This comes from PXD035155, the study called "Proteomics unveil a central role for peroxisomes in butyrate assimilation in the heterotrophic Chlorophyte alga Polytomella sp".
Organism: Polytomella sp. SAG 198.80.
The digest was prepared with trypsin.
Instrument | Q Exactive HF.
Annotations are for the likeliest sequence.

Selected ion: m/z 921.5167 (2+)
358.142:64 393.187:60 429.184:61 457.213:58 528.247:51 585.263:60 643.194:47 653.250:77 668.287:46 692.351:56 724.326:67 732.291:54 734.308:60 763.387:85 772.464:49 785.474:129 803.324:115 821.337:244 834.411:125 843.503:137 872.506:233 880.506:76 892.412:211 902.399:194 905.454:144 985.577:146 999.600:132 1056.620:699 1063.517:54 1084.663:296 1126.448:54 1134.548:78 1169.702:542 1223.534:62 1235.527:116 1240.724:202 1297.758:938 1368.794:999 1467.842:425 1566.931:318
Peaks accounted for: 358.14 = b(3)-NH3 | 457.21 = b(4)-NH3 | 528.25 = b(5)-NH3 | 585.26 = b(6)-NH3 | 772.46 = y(8) | 843.50 = y(9) | 999.60 = y(11) | 1056.62 = y(12) | 1169.70 = y(13) | 1240.72 = y(14) | 1297.76 = y(15) | 1368.79 = y(16) | 1467.84 = y(17) | 1566.93 = y(18)
Match: QM(ox)VVAGALGGVAGVAISGLR
Posterior probability: 99%
Modifications: oxidation on M2
Precursor error: -0.2 ppm
Bonds covered: 10 of 19
Observed mass: 1841.019 Da
Stretches of unproven order: Q1-M2, G10-V11, G13-R20